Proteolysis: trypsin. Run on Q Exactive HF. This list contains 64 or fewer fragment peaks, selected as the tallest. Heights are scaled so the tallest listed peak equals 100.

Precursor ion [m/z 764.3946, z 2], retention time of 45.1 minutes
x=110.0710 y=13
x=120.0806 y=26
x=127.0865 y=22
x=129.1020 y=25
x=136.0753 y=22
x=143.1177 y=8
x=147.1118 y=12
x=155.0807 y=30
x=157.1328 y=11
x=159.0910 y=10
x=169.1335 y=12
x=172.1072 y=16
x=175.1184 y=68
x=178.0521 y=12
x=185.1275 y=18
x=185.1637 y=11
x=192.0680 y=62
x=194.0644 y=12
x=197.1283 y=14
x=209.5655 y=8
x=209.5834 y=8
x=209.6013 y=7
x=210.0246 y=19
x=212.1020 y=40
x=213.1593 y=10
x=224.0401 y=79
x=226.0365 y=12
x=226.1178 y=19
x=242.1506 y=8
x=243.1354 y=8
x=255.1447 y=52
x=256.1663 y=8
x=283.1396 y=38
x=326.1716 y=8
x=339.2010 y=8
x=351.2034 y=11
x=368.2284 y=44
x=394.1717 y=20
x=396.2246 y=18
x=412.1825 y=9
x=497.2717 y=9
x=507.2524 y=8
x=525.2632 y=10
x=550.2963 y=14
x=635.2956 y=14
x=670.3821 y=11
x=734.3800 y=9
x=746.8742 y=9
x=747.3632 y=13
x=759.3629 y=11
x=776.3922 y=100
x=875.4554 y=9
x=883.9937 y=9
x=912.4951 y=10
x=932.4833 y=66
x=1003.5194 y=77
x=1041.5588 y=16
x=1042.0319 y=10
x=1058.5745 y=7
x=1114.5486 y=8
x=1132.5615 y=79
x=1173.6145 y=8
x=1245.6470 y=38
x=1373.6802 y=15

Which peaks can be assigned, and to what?
F immonium (120.0806), a2 (127.0865), b2 (155.0807), internal AL-CO (157.1328), internal VP-CO (169.1335), y1 (175.1184), internal AL (185.1275), internal VP (197.1283), b3 (212.1020), internal PGA (226.1178), internal GAL (242.1506), internal LE (243.1354), a4 (255.1447), b4 (283.1396), internal VPE (326.1716), internal PGAL (339.2010), a5 (368.2284), b5 (396.2246), a6 (497.2717), b6-H2O (507.2524), b6 (525.2632), y4 (550.2963), b9-H2O (734.3800), y6-NH3 (759.3629), y6 (776.3922), y7 (875.4554), y8 (932.4833), y9 (1003.5194), y10-H2O (1114.5486), y10 (1132.5615), y11 (1245.6470)

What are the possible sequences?
GPGALEAGVPEFIDR, 99%

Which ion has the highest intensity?
The peak at m/z 776.3922 is the ion y6, which here means the last 6 residues (PEFIDR), charge 1+.